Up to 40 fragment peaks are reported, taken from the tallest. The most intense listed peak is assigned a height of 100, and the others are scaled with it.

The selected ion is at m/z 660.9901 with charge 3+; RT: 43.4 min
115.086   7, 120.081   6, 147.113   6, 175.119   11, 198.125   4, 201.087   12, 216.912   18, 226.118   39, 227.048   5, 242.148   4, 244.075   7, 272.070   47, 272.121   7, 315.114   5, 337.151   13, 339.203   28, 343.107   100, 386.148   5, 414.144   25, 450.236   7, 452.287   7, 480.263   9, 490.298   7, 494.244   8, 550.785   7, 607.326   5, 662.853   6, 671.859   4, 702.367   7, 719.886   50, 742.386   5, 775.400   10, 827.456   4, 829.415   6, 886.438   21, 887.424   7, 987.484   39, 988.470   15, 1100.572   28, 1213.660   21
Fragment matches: y1 175.119, PQ-CO internal 198.125, AE internal 201.087, PQ internal 226.118, QI internal 242.148, a2 244.075, b2 272.070, a3 315.114, PQI internal 339.203, b3 343.107, a4 386.148, b4 414.144, PQII internal 452.287, y4 490.298, y9^2 494.244, y10^2 550.785, y11^2 607.326, y12-NH3^2 662.853, y13^2 719.886, y6 742.386, y14-H2O^2 775.400, y7 829.415, y8 886.438, y9 987.484, y10 1100.572, y11 1213.660
Hits:
* C(cam)Q(-nh3)AAEPQIITGSHDTTIR | 75%
Observed mass: 1979.948 Da

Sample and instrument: Sample: Homo sapiens. Digestion of the proteins employed trypsin. Which instrument and fragmentation? Q Exactive and HCD.